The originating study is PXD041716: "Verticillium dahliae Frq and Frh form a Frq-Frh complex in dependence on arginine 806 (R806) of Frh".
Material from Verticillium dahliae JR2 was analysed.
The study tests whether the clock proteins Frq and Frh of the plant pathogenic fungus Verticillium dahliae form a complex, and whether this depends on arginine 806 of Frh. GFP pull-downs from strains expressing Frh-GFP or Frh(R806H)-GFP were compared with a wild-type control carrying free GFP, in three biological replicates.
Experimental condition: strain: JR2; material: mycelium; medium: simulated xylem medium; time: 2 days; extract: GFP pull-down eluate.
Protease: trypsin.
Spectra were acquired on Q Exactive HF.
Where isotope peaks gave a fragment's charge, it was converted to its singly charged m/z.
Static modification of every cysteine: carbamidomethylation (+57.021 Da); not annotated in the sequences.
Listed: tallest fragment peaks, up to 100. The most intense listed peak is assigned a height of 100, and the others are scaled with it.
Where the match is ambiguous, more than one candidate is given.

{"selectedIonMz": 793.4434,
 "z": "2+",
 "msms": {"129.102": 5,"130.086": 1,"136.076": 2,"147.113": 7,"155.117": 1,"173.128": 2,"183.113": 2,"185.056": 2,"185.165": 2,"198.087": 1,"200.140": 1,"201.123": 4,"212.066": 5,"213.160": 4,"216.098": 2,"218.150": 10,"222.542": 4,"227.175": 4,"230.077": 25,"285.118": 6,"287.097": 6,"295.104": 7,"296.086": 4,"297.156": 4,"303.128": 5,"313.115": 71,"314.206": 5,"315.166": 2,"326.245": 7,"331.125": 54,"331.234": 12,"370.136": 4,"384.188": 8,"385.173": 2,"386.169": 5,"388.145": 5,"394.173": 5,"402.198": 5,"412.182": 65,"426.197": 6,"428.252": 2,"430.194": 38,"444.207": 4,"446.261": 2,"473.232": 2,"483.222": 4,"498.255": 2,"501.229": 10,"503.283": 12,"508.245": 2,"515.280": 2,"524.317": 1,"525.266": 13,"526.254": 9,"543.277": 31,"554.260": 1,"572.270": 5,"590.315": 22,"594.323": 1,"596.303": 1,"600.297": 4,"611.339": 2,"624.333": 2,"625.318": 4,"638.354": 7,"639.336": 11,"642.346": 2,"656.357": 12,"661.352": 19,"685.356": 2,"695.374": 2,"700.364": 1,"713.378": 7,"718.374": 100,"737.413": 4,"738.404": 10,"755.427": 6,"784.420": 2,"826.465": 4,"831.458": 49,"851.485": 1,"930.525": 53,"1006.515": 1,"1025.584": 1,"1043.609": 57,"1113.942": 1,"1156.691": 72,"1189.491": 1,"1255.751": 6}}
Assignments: y1-18 at 129.102, y1-17 at 130.086, y1 at 147.113, internal VI-28 at 185.165, internal NT-18 at 198.087, y2-18 at 200.140, y2-17 at 201.123, b2-18 at 212.066, internal VI at 213.160, internal NT at 216.098, y2 at 218.150, internal II at 227.175, b2 at 230.077, internal NTV-18 at 297.156, a3 at 303.128, b3-18 at 313.115, y3-17 at 314.206, internal NTV at 315.166, internal VII at 326.245, b3 at 331.125, y3 at 331.234, a4 at 402.198, b4-18 at 412.182, y4-18 at 428.252, b4 at 430.194, y4 at 446.261, y5 at 503.283, a5 at 515.280, b5-18 at 525.266, b5-17 at 526.254, b5 at 543.277, y6 at 590.315, b6-18 at 638.354, b6-17 at 639.336, b6 at 656.357, y7 at 661.352, y8-18 at 700.364, y8 at 718.374, b7-18 at 737.413, b7-17 at 738.404, b7 at 755.427, y9 at 831.458, b8-17 at 851.485, y10 at 930.525, y11 at 1043.609, y12 at 1156.691, y13 at 1255.751
Interpretation: DNTVIIVLGASGDLAK [confident, 99%]
Mods: none
Formula: C69H120N18O24
Explained intensity: 86%
Backbone bonds with an ion: 14 of 15
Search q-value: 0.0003
Protein: Glucose-6-phosphate 1-dehydrogenase (BJF96_g4706, A0A2J8CK83)
Neutral mass: 1584.872 Da
Order not fixed by the main ion series: D1-N2